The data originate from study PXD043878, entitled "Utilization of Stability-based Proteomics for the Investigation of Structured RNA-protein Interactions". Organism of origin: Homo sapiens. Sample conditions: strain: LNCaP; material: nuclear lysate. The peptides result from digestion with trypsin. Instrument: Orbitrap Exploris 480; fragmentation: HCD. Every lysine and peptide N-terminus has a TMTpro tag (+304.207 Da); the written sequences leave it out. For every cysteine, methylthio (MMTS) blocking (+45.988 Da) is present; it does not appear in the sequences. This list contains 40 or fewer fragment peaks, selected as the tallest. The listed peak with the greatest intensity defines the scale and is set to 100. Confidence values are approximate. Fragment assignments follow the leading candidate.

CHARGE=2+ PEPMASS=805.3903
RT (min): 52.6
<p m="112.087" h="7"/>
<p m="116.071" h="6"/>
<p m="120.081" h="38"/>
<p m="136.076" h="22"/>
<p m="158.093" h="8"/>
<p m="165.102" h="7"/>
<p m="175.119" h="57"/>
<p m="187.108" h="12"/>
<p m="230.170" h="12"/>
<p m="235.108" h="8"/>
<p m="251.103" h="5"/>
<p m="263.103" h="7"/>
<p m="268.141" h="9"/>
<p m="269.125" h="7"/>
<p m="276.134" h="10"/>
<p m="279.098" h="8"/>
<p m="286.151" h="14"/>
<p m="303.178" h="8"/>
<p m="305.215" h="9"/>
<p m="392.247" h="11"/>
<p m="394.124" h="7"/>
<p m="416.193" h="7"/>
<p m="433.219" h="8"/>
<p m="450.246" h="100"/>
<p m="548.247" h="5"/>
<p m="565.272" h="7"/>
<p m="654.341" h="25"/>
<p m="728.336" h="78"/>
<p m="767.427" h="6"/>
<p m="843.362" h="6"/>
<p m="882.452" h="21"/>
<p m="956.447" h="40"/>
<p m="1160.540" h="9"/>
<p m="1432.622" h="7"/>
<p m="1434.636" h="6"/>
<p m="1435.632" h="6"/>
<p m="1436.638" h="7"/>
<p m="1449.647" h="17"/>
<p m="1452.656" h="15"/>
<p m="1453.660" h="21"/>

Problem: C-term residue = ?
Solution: R, arginine.

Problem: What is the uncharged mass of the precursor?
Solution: 1608.766 Da, i.e. (m/z − 1.00728) × 2.

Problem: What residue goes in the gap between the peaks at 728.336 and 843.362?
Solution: The step is 115.026; aspartate (D) has residue mass 115.027 and matches it.

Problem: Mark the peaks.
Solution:
y(1) +R 175.119
y(2) +Q 303.178
y(3) +F 450.246
y(4) +D 565.272
y(5) +Y 728.336
y(6) +D 843.362
y(7) +L 956.447
b(1) +S 392.247
b(3) +FD 654.341
b(4) +L 767.427
b(5) +D 882.452
b(7) +YD 1160.540
y(1)-NH3 158.093
y(2)-NH3 286.151
y(3)-NH3 433.219
y(4)-NH3 548.247
internal-FD-CO 235.108
internal-DY-CO 251.103
internal-FD 263.103
internal-FQ 276.134
internal-DY 279.098
internal-DYD 394.124
immonium R-NH3 112.087
immonium F 120.081
immonium Y 136.076
tag ion 305.215

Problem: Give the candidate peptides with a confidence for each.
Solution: SFDLDYDFQR
Certainty: 99%

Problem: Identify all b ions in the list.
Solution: b1, b3, b4, b5 and b7.

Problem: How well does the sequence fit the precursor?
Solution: The calculated value is m/z 805.3945, and the resulting error is -5.2 ppm.

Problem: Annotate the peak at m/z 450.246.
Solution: The ion at m/z 450.246 is y(3), corresponding to the last 3 residues (FQR), charge 1+.

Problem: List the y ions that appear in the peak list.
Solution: y1, y2, y3, y4, y5, y6 and y7.